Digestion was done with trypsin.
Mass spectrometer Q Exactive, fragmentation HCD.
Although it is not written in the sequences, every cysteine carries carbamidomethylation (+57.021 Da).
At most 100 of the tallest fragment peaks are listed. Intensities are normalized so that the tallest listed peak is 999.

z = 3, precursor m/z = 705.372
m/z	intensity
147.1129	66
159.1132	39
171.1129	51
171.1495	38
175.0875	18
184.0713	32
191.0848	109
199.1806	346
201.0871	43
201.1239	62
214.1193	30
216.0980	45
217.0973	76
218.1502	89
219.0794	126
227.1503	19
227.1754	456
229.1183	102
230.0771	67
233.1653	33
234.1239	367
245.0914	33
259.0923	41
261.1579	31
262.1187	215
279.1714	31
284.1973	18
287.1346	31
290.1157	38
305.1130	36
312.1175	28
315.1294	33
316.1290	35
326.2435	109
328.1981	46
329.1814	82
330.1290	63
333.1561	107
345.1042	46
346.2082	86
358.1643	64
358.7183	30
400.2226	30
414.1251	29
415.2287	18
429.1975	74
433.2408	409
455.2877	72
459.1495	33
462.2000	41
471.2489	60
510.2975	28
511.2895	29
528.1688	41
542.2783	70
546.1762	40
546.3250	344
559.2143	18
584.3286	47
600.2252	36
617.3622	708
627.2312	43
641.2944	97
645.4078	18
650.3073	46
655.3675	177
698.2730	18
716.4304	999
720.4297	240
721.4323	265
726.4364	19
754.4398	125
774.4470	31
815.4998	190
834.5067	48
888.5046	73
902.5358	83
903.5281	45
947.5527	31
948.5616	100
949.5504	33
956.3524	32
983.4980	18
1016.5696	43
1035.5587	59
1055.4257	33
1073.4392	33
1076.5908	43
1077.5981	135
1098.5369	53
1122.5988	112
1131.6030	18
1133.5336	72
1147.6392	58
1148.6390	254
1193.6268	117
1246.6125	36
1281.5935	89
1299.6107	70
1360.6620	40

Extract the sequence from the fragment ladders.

At charge 3+, a precursor m/z of 705.372 gives a neutral mass of 2113.094 Da.

y ions read from the C-terminal end; the starting point is water plus a proton (19.018):
y1 147.1129: +128.0951 = K
y2 218.1502: +71.0373 = A
y3 346.2082: +128.0580 = Q
y4 433.2408: +87.0326 = S
y5 546.3250: +113.0842 = L/I
y6 617.3622: +71.0372 = A
y7 716.4304: +99.0682 = V
y8 815.4998: +99.0694 = V
y9 902.5358: +87.0360 = S
y10 1016.5696: +114.0338 = N
y11 1131.6030: +115.0334 = D
y13 1360.6620: +229.0590 = a gap consistent with D + N
Subtract the last y ion from the whole peptide (MH+): 753.44 = an open gap

Reading from the N-terminal end, the b series starts at a proton (1.007):
b2 227.1754: +226.1681 = a mass that would fit L/I + L/I
b3 326.2435: +99.0681 = V
b4 455.2877: +129.0442 = E
b5 584.3286: +129.0409 = E
b6 655.3675: +71.0389 = A
b7 754.4398: +99.0723 = V
b9 983.4980: +229.0582 = a gap consistent with D + N
b10 1098.5369: +115.0389 = D
b12 1299.6107: +201.0738 = a gap consistent with N + S

These steps get as far as [226.1681]VEEAV[229.0582]DNSVVALSQAK, leaving the gaps open. L is written for L/I.

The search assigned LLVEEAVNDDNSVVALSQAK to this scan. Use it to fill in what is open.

LL accounts for the 226.1681 gap (calc. 226.168).
ND accounts for the 229.0582 gap (calc. 229.070).
The whole peptide comes to 2113.090 Da, against 2113.094 measured.

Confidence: 99%
Peak identities: 147.1129 = y(1), 218.1502 = y(2), 346.2082 = y(3), 433.2408 = y(4), 546.3250 = y(5), 617.3622 = y(6), 716.4304 = y(7), 358.7183 = y(7) 2+, 815.4998 = y(8), 902.5358 = y(9), 1016.5696 = y(10), 1131.6030 = y(11), 1360.6620 = y(13), 227.1754 = b(2), 326.2435 = b(3), 455.2877 = b(4), 584.3286 = b(5), 655.3675 = b(6), 754.4398 = b(7), 983.4980 = b(9), 1098.5369 = b(10), 1299.6107 = b(12), 201.1239 = y(2)-NH3, 328.1981 = y(3)-H2O, 329.1814 = y(3)-NH3, 415.2287 = y(4)-H2O, 1281.5935 = b(12)-H2O, 199.1806 = a(2), 726.4364 = a(7), 171.1129 = internal-AV, 201.0871 = internal-EA, 214.1193 = internal-VN, 216.0980 = internal-SQ, 229.1183 = internal-VE, 230.0771 = internal-ND, 259.0923 = internal-EE, 284.1973 = internal-VAL, 287.1346 = internal-SQA, 312.1175 = internal-EEA-H2O, 330.1290 = internal-EEA, 345.1042 = internal-NDD, 400.2226 = internal-NSVV, 429.1975 = internal-VEEA, 459.1495 = internal-NDDN, 471.2489 = internal-LVEE